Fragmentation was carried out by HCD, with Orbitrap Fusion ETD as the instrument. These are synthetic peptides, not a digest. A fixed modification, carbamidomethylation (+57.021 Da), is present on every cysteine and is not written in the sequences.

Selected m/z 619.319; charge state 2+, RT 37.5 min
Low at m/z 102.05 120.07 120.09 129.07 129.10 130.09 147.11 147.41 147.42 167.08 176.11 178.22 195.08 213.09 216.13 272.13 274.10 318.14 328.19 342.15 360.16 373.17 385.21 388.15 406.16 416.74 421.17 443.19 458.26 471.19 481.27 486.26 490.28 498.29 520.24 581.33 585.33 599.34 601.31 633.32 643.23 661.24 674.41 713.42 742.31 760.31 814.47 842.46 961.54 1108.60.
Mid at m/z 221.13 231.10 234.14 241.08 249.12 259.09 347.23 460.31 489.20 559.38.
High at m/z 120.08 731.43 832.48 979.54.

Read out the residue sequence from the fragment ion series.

A neutral mass of 1236.623 Da follows from the precursor at m/z 619.319 with charge 2+.

The y-ion series, read from the C-terminus, with a start of 19.018 (water plus a proton):
y1 147.11: +128.09 = K
y2 234.14: +87.03 = S
y3 347.23: +113.09 = L/I
y4 460.31: +113.08 = L/I
y5 559.38: +99.07 = V
y6 674.41: +115.03 = D
y7 731.43: +57.02 = G
y8 832.48: +101.05 = T
y9 979.54: +147.06 = F
The gap from the last y ion to the whole peptide (MH+) is 258.09, which corresponds to a gap consistent with E + E

b-ion ladder, read starting at the N-terminus, from a single proton (1.007):
b2 259.09: +258.08 = a gap consistent with E + E
b3 406.16: +147.07 = F

Sequence with mass gaps: <gap 258.08>FTGDVLLSK. I and L are not distinguished.

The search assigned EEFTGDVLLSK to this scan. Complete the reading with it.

258.08 Da is EE, whose residues add up to 258.085.
Its calculated mass is 1236.624 Da, and the precursor gives 1236.623.

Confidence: confident, 99%
Annotation:
  102.05 a1
  120.08 immonium F
  129.10 y1-H2O
  130.09 y1-NH3
  147.11 y1
  216.13 y2-H2O
  221.13 int(FT-CO)
  231.10 a2
  234.14 y2
  241.08 b2-H2O
  249.12 int(FT)
  259.09 b2
  272.13 int(GDV)
  274.10 int(TGD)
  328.19 int(DVL)
  347.23 y3
  373.17 int(TGDV)
  385.21 int(GDVL)
  388.15 b3-H2O
  406.16 b3
  416.74 y8(2+)
  421.17 int(FTGD)
  460.31 y4
  481.27 y9-H2O(2+)
  489.20 b4-H2O
  490.28 y9(2+)
  559.38 y5
  661.24 b6-H2O
  674.41 y6
  713.42 y7-H2O
  731.43 y7
  760.31 b7-H2O
  814.47 y8-H2O
  832.48 y8
  961.54 y9-H2O
  979.54 y9